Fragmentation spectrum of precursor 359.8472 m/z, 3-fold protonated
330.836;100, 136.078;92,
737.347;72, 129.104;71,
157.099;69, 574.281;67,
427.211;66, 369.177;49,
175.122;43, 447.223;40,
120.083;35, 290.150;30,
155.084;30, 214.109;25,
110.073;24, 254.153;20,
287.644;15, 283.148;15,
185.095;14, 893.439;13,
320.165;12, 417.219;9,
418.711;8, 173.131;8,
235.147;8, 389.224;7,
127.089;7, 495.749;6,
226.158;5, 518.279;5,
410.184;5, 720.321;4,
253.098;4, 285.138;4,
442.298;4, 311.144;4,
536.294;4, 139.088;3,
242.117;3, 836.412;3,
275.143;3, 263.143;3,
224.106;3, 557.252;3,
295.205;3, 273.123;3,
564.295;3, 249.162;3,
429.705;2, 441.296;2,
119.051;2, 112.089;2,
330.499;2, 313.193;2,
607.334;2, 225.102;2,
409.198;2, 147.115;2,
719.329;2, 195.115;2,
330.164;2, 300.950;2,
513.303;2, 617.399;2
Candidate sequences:
#1 SPGVYFHDR (almost certain, 99%)
Mods: none | Elemental formula: C49H68N14O14 | Precursor error: +14.7 ppm | Matched intensity: 87% | Order not shown by the fragments: none
Labelled peaks:
330.84,y8+++
136.08,Y immonium
737.35,y5
157.10,a2
574.28,y4
427.21,y3
369.18,y5++
175.12,y1
447.22,y7++
120.08,F immonium
290.15,y2
155.08,int. PG
214.11,y3++
110.07,H immonium
254.15,int. PGV
287.64,y4++
283.15,int. YF-CO
185.10,b2
893.44,y7
320.17,int. GVY
417.22,int. PGVY
418.71,y6++
235.15,int. VY-CO
127.09,int. PG-CO
495.75,y8++
410.18,y3-NH3
720.32,y5-NH3
253.10,int. HD
285.14,int. FH
311.14,int. YF
242.12,b3
836.41,y6
263.14,int. VY
224.11,b3-H2O
557.25,y4-NH3
273.12,y2-NH3
112.09,R-NH3 immonium
225.10,int. HD-CO
409.20,y3-H2O
719.33,y5-H2O

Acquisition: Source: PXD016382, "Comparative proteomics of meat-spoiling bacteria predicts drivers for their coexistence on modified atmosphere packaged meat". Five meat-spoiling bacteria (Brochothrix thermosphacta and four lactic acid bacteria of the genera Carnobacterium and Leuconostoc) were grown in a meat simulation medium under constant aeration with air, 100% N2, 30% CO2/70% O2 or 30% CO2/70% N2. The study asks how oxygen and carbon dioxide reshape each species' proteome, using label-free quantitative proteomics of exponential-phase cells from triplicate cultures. The sample: material: bacterial cells; medium: meat simulation medium; time: exponential growth phase. Cleavage enzyme: trypsin. Instrument: Q Exactive HF-X, HCD.